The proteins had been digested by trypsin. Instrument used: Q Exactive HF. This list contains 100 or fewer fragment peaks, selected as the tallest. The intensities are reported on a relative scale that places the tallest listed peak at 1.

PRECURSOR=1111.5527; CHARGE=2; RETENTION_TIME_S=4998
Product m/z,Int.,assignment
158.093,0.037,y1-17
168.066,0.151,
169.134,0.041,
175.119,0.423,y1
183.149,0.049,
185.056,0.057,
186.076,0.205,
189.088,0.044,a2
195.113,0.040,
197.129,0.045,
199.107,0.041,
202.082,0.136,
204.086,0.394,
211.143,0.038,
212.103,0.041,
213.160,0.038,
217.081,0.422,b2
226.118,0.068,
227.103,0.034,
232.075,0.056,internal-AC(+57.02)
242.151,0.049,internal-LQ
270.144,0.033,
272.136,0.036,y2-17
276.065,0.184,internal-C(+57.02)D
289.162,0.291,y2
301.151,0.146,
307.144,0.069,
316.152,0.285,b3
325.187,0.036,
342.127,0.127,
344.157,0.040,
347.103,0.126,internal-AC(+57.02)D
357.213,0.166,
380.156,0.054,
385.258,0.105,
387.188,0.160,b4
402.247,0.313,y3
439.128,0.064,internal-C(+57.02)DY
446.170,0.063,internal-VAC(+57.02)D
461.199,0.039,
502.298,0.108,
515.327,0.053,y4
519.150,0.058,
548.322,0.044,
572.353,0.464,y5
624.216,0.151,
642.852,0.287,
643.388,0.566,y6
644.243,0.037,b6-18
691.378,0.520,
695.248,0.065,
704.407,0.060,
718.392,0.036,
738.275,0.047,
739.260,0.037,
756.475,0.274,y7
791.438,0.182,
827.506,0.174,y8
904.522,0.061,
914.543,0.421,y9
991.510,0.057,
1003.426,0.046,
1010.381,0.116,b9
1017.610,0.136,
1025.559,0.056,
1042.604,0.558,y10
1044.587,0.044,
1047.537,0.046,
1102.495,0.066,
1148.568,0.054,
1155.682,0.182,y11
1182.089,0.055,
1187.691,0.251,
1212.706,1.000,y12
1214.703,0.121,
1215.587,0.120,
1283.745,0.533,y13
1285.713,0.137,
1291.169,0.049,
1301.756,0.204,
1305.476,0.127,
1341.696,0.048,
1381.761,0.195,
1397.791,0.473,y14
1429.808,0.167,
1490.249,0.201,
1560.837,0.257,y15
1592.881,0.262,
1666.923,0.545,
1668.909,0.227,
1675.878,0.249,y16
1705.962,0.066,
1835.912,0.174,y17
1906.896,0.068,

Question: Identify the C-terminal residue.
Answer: R, arginine.

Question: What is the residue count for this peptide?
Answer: Residue count: 21.

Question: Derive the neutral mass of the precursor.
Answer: That works out to 2221.091 Da: (m/z − 1.00728) × 2.

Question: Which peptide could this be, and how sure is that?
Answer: {"SEVAC(+57.02)DYNAGLQSALAGLINR": "99%"}

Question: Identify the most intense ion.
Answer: Identity of m/z 1212.706: y12 - the last 12 residues (GLQSALAGLINR), charge 1+.

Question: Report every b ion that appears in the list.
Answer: b2, b3, b4 and b9.

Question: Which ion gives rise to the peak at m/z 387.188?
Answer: The peak at m/z 387.188 is b4: the first 4 residues (SEVA), charge 1+.